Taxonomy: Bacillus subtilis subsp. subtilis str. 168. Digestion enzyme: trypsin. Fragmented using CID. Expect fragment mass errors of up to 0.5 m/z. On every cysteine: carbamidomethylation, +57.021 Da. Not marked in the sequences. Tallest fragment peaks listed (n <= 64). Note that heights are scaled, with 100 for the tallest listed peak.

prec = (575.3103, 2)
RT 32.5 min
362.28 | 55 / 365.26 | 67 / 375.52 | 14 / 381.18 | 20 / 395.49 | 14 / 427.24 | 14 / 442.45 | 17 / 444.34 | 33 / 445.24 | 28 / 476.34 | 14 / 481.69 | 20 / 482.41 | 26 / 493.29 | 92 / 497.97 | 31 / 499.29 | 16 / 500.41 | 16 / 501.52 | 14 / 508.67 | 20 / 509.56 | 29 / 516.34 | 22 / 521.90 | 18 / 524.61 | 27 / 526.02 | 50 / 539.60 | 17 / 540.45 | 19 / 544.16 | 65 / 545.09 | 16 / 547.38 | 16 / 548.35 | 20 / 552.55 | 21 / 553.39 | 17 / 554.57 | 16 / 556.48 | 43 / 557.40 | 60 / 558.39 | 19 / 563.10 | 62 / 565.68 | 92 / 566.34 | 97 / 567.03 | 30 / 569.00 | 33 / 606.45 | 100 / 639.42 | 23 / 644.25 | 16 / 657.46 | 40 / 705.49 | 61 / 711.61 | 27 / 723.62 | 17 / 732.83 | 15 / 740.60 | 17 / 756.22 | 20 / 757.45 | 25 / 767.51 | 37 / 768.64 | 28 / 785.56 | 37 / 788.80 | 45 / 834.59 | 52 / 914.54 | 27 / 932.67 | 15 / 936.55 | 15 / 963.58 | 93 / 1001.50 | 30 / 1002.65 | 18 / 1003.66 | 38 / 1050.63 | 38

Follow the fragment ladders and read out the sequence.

With a charge of 2+, the precursor at m/z 575.3103 amounts to 1148.606 Da as a neutral molecule.

Reading the y ions from the C-terminus, with water plus a proton (19.018) as the start:
y ion 365.26: +346.24 = possibly C(+57.02) + W (order not shown)
y ion 493.29: +128.03 = K/Q
y ion 606.45: +113.16 = L/I
y ion 705.49: +99.04 = V
y ion 834.59: +129.10 = E
y ion 963.58: +128.99 = E
y ion 1050.63: +87.05 = S
Intact peptide (MH+) less the final y ion: 98.98 = V

b ions, from the N-terminus, starting at a proton (1.007):
b ion 445.24: +444.23 = residues not identified by this step
b ion 657.46: +212.22 = possibly D + P, or L/I + V (order not shown)
b ion 785.56: +128.10 = K/Q
b ion 932.67: +147.11 = F
b ion 1003.66: +70.99 = A
From the end of the b ladder to the whole peptide (MH+, less water): 127.94 = K/Q

The spectrum is assigned to VSEEVLQFAK, calculated mass 1148.608 Da. Note that the steps do not separate L from I or K from Q.

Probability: 99%
Fragment assignments: 365.26 [y(3)]; 427.24 [b(4)-H2O]; 445.24 [b(4)]; 476.34 [y(4)-NH3]; 482.41 [y(8)++]; 493.29 [y(4)]; 526.02 [y(9)++]; 566.34 [precursor-H2O++]; 606.45 [y(5)]; 639.42 [b(6)-H2O]; 657.46 [b(6)]; 705.49 [y(6)]; 757.45 [a(7)]; 767.51 [b(7)-H2O]; 785.56 [b(7)]; 834.59 [y(7)]; 914.54 [b(8)-H2O]; 932.67 [b(8)]; 963.58 [y(8)]; 1003.66 [b(9)]; 1050.63 [y(9)]